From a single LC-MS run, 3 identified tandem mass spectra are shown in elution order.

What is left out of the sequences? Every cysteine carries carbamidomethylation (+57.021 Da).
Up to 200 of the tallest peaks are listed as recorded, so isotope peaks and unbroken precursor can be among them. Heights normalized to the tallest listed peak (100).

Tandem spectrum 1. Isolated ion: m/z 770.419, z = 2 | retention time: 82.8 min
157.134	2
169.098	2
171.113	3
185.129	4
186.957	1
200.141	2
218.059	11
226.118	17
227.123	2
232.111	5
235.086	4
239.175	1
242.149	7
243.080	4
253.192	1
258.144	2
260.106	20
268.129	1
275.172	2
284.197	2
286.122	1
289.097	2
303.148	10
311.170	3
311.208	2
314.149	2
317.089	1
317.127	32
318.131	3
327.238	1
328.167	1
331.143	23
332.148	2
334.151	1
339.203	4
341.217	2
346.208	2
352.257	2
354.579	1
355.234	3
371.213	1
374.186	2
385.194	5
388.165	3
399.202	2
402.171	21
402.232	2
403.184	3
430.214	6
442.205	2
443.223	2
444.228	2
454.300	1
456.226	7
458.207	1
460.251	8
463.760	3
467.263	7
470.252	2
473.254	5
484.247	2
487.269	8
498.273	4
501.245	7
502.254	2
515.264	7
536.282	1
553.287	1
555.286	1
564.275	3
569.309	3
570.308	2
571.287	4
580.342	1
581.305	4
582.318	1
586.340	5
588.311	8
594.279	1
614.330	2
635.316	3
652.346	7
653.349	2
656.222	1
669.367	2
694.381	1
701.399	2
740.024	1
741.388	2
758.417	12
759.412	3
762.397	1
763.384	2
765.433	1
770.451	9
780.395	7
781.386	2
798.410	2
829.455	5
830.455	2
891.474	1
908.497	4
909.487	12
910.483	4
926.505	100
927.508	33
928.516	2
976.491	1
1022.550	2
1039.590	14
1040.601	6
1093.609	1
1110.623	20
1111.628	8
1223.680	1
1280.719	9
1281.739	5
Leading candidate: VCGIALPAGLQNAQK
Match probability: 99%
Backbone bonds with an ion: 12 of 14
Source protein: Phosphoribosylaminoimidazole-succinocarboxamide synthase (purC, Q1LR36)
Explained peaks: 926.51 is y9; 927.51 is y9 isotope; 317.13 is b3; 331.14 is int(CGI); 1110.62 is y11; 260.11 is b2; 226.12 is int(PAG); 1039.59 is y10; 758.42 is y7; 909.49 is y9-NH3; 218.06 is int(CG); 1280.72 is y13; 460.25 is y4; 588.31 is y5; 1111.63 is y11 isotope; 242.15 is int(LQ); 501.25 is b5; 467.26 is int(PAGLQ); 1040.60 is y10 isotope; 430.21 is b4; 829.46 is y8; 586.34 is a6; 473.25 is a5; 232.11 is a2; 185.13 is int(IA); 581.31 is int(PAGLQN); 910.48 is y9-NH3 isotope; 571.29 is y5-NH3; 339.20 is int(LPAG); 171.11 is int(GI); 355.23 is int(GIAL); 318.13 is b3 isotope; 463.76 is y9++; 701.40 is y6; 314.15 is int(QNA); 928.52 is y9 2nd isotope; 169.10 is int(PA); 741.39 is y7-NH3; 346.21 is y3; 275.17 is y2; 830.46 is y8 isotope; 614.33 is b6; 258.14 is y2-NH3; 442.21 is int(QNAQ); 443.22 is y4-NH3; 332.15 is int(CGI) isotope; 227.12 is int(PAG) isotope; 1022.55 is y10-NH3; 157.13 is int(IA-CO); 1093.61 is y11-NH3

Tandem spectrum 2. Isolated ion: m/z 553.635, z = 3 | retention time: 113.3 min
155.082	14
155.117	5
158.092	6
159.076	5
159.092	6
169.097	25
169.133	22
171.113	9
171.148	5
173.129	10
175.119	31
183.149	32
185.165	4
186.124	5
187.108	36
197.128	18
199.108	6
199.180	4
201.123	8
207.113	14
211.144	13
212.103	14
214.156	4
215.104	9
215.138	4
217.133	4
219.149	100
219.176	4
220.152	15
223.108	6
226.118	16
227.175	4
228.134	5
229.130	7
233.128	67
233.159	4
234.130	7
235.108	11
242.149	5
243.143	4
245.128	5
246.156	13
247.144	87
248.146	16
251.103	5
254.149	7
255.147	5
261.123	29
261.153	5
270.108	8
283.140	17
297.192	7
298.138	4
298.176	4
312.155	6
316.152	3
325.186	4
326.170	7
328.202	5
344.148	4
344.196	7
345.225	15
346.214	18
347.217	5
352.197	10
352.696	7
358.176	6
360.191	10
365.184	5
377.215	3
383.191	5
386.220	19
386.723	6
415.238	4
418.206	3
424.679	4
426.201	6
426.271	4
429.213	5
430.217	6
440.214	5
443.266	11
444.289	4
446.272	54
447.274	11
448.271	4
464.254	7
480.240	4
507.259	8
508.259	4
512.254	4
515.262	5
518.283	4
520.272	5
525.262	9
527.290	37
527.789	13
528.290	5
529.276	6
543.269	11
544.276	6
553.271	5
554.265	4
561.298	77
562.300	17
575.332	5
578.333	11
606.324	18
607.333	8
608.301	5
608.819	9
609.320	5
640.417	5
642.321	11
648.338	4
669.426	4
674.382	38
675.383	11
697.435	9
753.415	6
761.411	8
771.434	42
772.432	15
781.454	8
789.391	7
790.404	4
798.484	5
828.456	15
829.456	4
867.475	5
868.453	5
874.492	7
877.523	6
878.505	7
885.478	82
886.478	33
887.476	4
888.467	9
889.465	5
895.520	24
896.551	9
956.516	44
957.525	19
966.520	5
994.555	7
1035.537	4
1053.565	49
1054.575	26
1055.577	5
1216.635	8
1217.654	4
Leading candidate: FVVPYPAGGPLDTVAR
Match probability: 99%
Backbone bonds with an ion: 14 of 15
Source protein: Extra-cytoplasmic Solute Receptor (bug, Q1LQ62)
Explained peaks: 219.15 is a2; 247.14 is b2; 885.48 is y9; 561.30 is y5; 233.13 is int(PY-CO); 446.27 is y4; 1053.57 is y11; 956.52 is y10; 771.43 is y7; 674.38 is y6; 527.29 is y11++; 886.48 is y9 isotope; 183.15 is int(PL-CO); 175.12 is y1; 261.12 is int(PY); 1054.58 is y11 isotope; 169.10 is int(PA); 169.13 is int(VP-CO); 957.53 is y10 isotope; 386.22 is y7++; 197.13 is int(VP); 606.32 is b5; 346.21 is b3; 562.30 is y5 isotope; 283.14 is int(PAGG); 226.12 is int(PAG); 248.15 is b2 isotope; 345.23 is y3; 828.46 is y8; 772.43 is y7 isotope; 220.15 is a2 isotope; 212.10 is int(GGP); 155.08 is int(GP); 246.16 is y2; 211.14 is int(PL); 527.79 is y11++ isotope; 675.38 is y6 isotope; 443.27 is b4; 447.27 is y4 isotope; 578.33 is a5; 173.13 is int(TV-CO); 360.19 is int(VPY); 171.11 is int(VA); 608.82 is y12++; 888.47 is b9; 607.33 is b5 isotope; 1216.64 is y12; 201.12 is int(TV); 229.13 is b2-H2O; 326.17 is int(PLD); 234.13 is int(PY-CO) isotope; 158.09 is y1-NH3; 358.18 is int(PYP); 386.72 is y7++ isotope; 753.42 is y7-H2O; 1055.58 is y11 2nd isotope; 609.32 is y12++ isotope; 328.20 is b3-H2O; 429.21 is int(PYPA); 528.29 is y11++ 2nd isotope; 383.19 is int(GPLD); 867.48 is y9-H2O; 889.47 is b9 isotope; 347.22 is b3 isotope; 868.45 is y9-NH3; 887.48 is y9 2nd isotope; 648.34 is y13-H2O++; 298.14 is int(DTV-H2O); 518.28 is y11-H2O++; 829.46 is y8 isotope; 325.19 is int(GGPL); 377.22 is y7-H2O++; 316.15 is int(DTV)

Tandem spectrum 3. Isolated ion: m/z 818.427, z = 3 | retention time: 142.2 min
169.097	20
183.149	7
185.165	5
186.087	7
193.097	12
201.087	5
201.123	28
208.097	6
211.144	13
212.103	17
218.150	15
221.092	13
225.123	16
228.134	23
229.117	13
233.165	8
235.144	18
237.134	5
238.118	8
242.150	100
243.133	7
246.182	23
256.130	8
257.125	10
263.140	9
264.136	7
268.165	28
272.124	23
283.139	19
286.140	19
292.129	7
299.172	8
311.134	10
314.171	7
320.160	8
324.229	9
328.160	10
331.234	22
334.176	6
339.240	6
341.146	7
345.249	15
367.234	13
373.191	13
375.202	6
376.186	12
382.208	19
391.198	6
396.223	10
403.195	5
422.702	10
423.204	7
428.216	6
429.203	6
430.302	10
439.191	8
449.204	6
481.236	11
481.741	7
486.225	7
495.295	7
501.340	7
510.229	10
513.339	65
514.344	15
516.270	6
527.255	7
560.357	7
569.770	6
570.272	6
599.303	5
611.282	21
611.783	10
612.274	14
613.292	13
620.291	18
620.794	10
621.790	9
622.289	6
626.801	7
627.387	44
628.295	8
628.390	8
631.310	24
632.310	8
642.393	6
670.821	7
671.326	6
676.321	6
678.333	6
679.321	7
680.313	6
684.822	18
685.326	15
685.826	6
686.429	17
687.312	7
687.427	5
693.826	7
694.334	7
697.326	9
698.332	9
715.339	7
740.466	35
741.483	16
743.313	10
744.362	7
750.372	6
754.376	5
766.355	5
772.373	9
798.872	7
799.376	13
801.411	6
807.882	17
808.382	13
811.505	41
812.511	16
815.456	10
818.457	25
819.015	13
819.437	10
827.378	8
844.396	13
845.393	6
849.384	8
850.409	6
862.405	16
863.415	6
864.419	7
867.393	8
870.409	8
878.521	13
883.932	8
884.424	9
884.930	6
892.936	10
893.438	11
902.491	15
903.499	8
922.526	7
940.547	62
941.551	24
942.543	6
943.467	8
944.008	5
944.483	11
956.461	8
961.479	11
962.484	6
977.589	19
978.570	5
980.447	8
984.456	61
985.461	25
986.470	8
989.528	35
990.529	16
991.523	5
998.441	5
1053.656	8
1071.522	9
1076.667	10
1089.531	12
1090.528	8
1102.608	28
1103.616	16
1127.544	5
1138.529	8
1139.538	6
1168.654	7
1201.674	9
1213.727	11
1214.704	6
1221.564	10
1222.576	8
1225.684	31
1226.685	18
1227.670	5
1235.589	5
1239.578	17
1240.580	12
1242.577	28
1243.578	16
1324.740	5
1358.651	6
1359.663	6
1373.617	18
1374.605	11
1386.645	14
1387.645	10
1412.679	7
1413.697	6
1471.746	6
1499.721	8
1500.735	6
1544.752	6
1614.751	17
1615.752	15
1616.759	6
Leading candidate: QAQQATSFVQYVLSSEGQAVLAK
Match probability: 99%
Backbone bonds with an ion: 17 of 22
Source protein: Molybdate transporter subunit periplasmic-binding component of ABC superfamily (modA, Q1LQW9)
Explained peaks: 989.53 is y10; 201.12 is y2-NH3; 1102.61 is y11; 331.23 is y3; 611.28 is b6-NH3; 686.43 is y7; 862.41 is b8; 1103.62 is y11 isotope; 990.53 is y10 isotope; 902.49 is y9; 218.15 is y2; 844.40 is b8-H2O; 1089.53 is b10; 961.48 is b9; 815.46 is y8; 311.13 is b3-NH3; 257.13 is int(GQA); 328.16 is b3; 510.23 is b5-NH3; 430.30 is y4; 1201.67 is y12; 697.33 is b7-H2O; 1071.52 is b10-H2O; 628.30 is b6; 1090.53 is b10 isotope; 439.19 is b4-NH3; 299.17 is int(QAV); 903.50 is y9 isotope; 943.47 is b9-H2O; 715.34 is b7; 864.42 is b8 2nd isotope; 527.26 is b5; 501.34 is y5; 391.20 is int(VQY); 863.42 is b8 isotope; 962.48 is b9 isotope; 845.39 is b8-H2O isotope; 375.20 is int(FVQ); 334.18 is int(SFV); 687.43 is y7 isotope

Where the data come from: The biological source of the sample is Cupriavidus metallidurans CH34. Cupriavidus metallidurans CH34 and its plasmid-free derivative AE104 were challenged with a toxic metal mix or starved of metals with EDTA and compared with untreated controls. Label-free bottom-up proteomics measured the proteome changes after 3 hours (1.5 cell duplications), in soluble and membrane fractions. Conditions of this sample: medium: Tris-buffered mineral salt medium with sodium gluconate. Proteins were proteolysed with trypsin. Fragmentation was carried out by HCD, with Orbitrap Exploris 480 as the instrument.